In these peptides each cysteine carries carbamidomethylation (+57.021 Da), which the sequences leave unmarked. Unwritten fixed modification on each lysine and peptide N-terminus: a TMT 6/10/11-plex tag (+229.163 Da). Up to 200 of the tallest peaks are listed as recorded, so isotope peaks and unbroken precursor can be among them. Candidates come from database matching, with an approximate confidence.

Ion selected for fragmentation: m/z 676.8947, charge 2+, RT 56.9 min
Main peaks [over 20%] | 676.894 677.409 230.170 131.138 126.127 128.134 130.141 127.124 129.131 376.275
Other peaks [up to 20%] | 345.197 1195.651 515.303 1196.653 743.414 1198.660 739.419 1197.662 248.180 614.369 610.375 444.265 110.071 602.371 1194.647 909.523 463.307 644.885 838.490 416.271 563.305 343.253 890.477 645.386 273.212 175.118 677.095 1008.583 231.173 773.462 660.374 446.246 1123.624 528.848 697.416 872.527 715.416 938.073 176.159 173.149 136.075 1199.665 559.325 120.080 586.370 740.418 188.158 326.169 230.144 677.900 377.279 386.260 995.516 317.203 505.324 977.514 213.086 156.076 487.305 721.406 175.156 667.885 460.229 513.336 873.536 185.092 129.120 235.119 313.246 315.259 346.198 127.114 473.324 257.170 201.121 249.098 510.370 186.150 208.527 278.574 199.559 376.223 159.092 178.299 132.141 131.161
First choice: DVAVEFSK
Match confidence: 0.99
Modifications: only the fixed ones; Molecular formula: C56[13C]8H103N11[15N]2O18; Theoretical neutral mass: 1351.7753 Da; Mass error: -0.3 ppm; Cleavages seen: 7 of 7; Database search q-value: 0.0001; Order not fixed by the main ion series: none
Fragment annotation:
120.080	imm F
126.127	reporter ion
127.124	reporter ion
128.134	reporter ion
129.131	reporter ion
130.141	reporter ion
131.138	reporter ion
132.141	reporter ion isotope
230.170	tag ion
231.173	tag ion isotope
317.203	a(1)
345.197	b(1)
346.198	b(1) isotope
376.275	y(1)
377.279	y(1) isotope
416.271	a(2)
444.265	b(2)
463.307	y(2)
487.305	a(3)
515.303	b(3)
610.375	y(3)
614.369	b(4)
667.885	prec-H2O 2+
676.894	prec 2+
715.416	a(5)
721.406	y(4)-H2O
739.419	y(4)
740.418	y(4) isotope
743.414	b(5)
838.490	y(5)
890.477	b(6)
909.523	y(6)
977.514	b(7)
1008.583	y(7)

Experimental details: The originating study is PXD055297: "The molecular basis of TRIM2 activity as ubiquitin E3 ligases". Species listed for the study: Homo sapiens and Mus musculus. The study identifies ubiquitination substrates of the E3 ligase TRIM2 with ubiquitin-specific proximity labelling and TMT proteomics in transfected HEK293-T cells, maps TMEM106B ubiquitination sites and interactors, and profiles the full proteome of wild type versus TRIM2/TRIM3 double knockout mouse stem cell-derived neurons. The sample: method: TMT isobaric labelling, high pH reversed-phase fractionation, nanoLC-MS/MS DDA; fraction: fraction 11. Digestion enzyme: trypsin. Method used for fragmentation: HCD.